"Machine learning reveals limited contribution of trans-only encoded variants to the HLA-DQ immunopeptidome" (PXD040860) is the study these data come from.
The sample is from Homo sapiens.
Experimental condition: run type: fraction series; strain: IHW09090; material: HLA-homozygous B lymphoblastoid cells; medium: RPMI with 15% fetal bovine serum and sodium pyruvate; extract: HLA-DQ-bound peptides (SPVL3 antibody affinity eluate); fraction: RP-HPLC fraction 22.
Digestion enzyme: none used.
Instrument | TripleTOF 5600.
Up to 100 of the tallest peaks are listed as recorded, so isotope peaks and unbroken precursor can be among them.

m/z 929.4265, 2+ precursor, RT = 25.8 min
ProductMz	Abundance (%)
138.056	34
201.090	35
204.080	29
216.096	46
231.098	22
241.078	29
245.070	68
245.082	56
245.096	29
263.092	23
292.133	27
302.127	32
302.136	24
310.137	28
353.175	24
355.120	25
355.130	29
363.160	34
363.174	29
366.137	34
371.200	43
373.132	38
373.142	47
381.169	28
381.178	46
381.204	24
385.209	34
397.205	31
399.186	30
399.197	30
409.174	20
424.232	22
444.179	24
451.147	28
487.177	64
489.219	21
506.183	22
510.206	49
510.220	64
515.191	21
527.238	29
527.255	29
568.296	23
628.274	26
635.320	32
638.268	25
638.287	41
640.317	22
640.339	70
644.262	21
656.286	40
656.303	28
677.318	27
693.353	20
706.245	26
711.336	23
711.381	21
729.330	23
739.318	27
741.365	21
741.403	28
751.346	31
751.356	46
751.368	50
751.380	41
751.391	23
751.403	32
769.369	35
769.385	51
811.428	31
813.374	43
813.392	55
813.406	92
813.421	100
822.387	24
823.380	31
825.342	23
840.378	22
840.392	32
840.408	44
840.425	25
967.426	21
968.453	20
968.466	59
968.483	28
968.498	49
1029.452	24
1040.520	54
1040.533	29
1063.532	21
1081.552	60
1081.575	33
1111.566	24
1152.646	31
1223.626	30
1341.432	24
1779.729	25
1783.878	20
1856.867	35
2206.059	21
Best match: EPTAEQLAQIAAENEED (prob. 99%)
Calculated mass: 1856.8276 Da; Matched intensity: 17%; Backbone bonds with an ion: 8 of 16; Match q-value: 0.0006; Protein: Rho GDP-dissociation inhibitor 1 (ARHGDIA, P52565); Protein positions: 5-21; Organism: Homo sapiens; Observed mass: 1856.838 Da; Residues whose order the peaks leave open: E1-A4, E5-Q6, E13-D17
Interpreted peaks: b3-H2O (310.14), b4-H2O (381.18), b4 (399.19), b5-H2O (510.22), b6 (656.29), y6 (706.25), b7-H2O (751.37), b7 (769.37), b8-H2O (822.39), b8-NH3 (823.38), b8 (840.41), b9 (968.47), b10-H2O (1063.53), b10 (1081.55), b12 (1223.63)